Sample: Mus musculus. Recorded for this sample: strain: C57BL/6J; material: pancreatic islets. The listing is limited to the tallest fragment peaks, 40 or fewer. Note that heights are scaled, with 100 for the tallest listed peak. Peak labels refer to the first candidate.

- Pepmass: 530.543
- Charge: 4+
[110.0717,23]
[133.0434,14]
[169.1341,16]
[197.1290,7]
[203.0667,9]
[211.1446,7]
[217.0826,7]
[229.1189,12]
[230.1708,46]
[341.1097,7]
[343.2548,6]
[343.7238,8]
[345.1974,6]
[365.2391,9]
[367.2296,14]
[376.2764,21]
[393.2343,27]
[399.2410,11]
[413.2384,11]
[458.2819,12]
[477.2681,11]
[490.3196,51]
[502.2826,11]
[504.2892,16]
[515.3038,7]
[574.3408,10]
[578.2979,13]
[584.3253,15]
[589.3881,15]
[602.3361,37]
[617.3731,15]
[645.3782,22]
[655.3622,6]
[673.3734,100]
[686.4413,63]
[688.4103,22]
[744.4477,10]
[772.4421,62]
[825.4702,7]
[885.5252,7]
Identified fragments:
ion	m/z
b5	673.3734
y4	686.4413
b6	772.4421
y2	490.3196
cleaved tag	230.1708
b4	602.3361
a5	645.3782
y1	376.2764
int(VP-CO)	169.1341
y3	589.3881
b4-H2O	584.3253
imm. C(cam)	133.0434
int(ID)	229.1189
b2	458.2819
a4	574.3408
a6	744.4477
int(DS)	203.0667
y4^2	343.7238
b3	515.3038
int(VP)	197.1290
b7	885.5252
b1	343.2548
b5-H2O	655.3622
Candidate peptides:
1) [TMT6plex]-IN[Deamidated]GSAVIDSSC[Carbamidomethyl]VPVNK[TMT6plex]	99%
Molecular formula: C85[13C]8H157N21[15N]2O30S
Share of listed intensity explained: 72%
Bond coverage: 11 of 15
Source protein: Proton myo-inositol cotransporter (Slc2a13, Q3UHK1)
Position in protein: 446-461
Taxon: Mus musculus
Measured neutral mass: 2118.143 Da